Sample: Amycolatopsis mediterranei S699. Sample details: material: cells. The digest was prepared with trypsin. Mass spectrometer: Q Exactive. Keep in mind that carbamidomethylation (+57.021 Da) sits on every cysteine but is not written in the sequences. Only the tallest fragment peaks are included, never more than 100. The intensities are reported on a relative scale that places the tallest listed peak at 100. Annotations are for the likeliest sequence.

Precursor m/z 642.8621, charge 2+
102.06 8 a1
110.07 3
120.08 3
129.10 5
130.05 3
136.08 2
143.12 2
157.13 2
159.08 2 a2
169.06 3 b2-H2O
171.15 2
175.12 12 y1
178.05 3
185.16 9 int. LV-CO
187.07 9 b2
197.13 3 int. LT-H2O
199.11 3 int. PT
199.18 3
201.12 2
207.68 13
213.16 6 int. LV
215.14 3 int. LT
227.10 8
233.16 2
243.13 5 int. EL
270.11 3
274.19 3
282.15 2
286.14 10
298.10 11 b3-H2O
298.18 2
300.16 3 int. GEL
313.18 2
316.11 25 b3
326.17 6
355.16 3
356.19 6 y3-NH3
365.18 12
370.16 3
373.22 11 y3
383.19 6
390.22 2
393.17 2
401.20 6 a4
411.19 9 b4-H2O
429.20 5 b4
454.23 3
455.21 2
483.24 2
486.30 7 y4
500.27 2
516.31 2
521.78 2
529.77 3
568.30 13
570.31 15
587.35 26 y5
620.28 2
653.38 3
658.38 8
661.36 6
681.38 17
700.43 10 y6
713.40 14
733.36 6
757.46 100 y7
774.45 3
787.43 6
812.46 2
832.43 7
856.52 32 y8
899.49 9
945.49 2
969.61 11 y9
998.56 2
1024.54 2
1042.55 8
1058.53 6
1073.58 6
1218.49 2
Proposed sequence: EGELVGLTLPTR [secure, 99%]
Formula: C56H97N15O19 | Monoisotopic mass: 1283.7085 Da | Intensity explained: 55% | Bond coverage: 9 of 11 | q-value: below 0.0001 | Neutral mass: 1283.710 Da